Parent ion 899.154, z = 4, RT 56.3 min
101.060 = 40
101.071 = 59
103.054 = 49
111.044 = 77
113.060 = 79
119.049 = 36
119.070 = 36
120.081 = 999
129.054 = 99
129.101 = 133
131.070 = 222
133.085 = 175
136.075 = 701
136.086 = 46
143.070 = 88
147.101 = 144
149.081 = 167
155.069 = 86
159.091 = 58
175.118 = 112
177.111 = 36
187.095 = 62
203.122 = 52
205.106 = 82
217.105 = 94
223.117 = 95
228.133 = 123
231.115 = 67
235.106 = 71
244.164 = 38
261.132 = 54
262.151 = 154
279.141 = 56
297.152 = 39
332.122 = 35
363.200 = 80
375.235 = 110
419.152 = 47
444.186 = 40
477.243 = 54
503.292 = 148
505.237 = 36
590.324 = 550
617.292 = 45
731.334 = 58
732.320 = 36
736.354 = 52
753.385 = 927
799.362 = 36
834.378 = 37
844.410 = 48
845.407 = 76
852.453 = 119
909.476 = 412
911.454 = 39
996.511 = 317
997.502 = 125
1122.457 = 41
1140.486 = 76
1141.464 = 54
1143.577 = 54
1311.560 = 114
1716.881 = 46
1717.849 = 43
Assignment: GGLYGGPSYC[+57.0215]GAPTSQRNDYFSDFSGVYSQISR - probable
Chemical formula: C157H225N43O53S
Bond coverage: 13 of 32
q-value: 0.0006
Observed mass: 3592.587 Da
Residues the ladder does not order: G1-L3, Y4-G6, P7-A12, P13-D23
Annotated peaks: 120.08 imm F, 753.39 y6, 136.08 imm Y, 590.32 y5, 909.48 y8, 996.51 y9, 262.15 y2, 503.29 y4, 228.13 b3, 852.45 y7, 175.12 y1, 375.24 y3, 1140.49 b12, 235.11 internal FS, 101.07 imm Q, 477.24 a6, 1143.58 y10, 736.35 y6-NH3, 1122.46 b12-H2O, 834.38 b9-H2O, 505.24 b6

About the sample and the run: The protease used was trypsin. Fragmentation: HCD; instrument: Q Exactive.